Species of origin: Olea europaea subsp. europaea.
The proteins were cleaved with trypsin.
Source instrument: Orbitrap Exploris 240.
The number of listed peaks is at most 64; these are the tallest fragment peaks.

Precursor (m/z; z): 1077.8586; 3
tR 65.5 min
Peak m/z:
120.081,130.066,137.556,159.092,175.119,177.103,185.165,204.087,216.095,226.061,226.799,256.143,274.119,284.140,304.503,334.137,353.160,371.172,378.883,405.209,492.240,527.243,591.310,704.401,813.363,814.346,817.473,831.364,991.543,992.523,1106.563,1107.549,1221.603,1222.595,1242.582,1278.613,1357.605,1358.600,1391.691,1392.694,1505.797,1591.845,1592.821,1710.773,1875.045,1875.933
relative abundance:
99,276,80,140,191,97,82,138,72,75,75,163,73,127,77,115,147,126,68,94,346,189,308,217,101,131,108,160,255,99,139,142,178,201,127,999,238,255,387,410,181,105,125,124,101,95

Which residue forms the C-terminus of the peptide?
R = arginine.

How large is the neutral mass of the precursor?
3230.554 Da, the result of (m/z minus 1.00728) times 3.

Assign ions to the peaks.
ion	m/z
y1	175.12
y3	405.21
y4	492.24
y5	591.31
y6	704.40
y7	817.47
y9	991.54
y10	1106.56
y11	1221.60
y12	1278.61
y13	1391.69
y15	1591.85
b3	334.14
b9	831.36
b13	1242.58
b14	1357.61
b9-H2O	813.36
b9-NH3	814.35
b17-NH3	1710.77
a2	177.10
int. PW-CO	256.14
int. WS	274.12
int. PW	284.14
int. PWS-H2O	353.16
int. PWS	371.17
int. PSNID	527.24
Imm-F	120.08
Imm-W	159.09
b14 13C	1358.60
y13 13C	1392.69

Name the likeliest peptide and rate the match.
GFEAGGPNTPSNIDPWSIIGDDSSLIVSTER (0.99)

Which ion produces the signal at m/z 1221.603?
m/z 1221.603 = y11; the last 11 residues (DDSSLIVSTER), charge 1+.

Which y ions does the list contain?
y1, y3, y4, y5, y6, y7, y9, y10, y11, y12, y13 and y15.

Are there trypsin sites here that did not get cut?
No.